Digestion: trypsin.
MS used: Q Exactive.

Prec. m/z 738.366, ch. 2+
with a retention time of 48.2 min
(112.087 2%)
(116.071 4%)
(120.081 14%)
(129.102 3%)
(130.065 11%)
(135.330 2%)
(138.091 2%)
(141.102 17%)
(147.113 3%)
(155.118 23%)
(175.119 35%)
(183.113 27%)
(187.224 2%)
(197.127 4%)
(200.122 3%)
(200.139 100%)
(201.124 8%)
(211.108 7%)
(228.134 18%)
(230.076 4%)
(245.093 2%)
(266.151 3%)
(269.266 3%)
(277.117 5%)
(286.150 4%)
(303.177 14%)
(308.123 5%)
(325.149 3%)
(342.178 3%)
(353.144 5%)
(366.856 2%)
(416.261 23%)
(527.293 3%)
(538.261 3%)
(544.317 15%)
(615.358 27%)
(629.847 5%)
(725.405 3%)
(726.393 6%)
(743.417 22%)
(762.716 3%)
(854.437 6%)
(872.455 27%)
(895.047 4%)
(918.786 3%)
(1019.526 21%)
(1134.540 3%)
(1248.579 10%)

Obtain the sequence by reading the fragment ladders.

Precursor: m/z 738.366; charge: 2+; neutral mass: 1474.717 Da.

In the y series, reading runs from the C-terminus and begins at water plus a proton (19.018):
y1 175.119: +156.101 = R
y2 303.177: +128.058 = Q
y3 416.261: +113.084 = L/I
y4 544.317: +128.056 = Q
y5 615.358: +71.041 = A
y6 743.417: +128.059 = Q
y7 872.455: +129.038 = E
y8 1019.526: +147.071 = F
y9 1134.540: +115.014 = D
y10 1248.579: +114.039 = N
Last y ion to whole peptide (MH+): 227.15 = a gap consistent with A + R, or K + V, or L/I + N, or Q + V

b series read N-terminus first; origin at a proton (1.007):
b2 228.134: +227.127 = a gap consistent with A + R, or L/I + N, or Q + V
b3 342.178: +114.044 = N

Partial sequence: (227.127 Da)NDFEQAQLQR. Read L as L or I.

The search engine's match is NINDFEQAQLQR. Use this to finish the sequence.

227.127: NI, 227.127 by calculation
Calculated mass 1474.716 Da; observed 1474.717 Da.

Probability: 99%
Fragment matches: 175.119 = y1, 303.177 = y2, 416.261 = y3, 544.317 = y4, 615.358 = y5, 743.417 = y6, 872.455 = y7, 1019.526 = y8, 1134.540 = y9, 1248.579 = y10, 228.134 = b2, 342.178 = b3, 286.150 = y2-NH3, 527.293 = y4-NH3, 726.393 = y6-NH3, 854.437 = y7-H2O, 211.108 = b2-NH3, 325.149 = b3-NH3, 200.139 = a2, 230.076 = internal ND, 277.117 = internal FE, 112.087 = imm R-NH3, 120.081 = imm F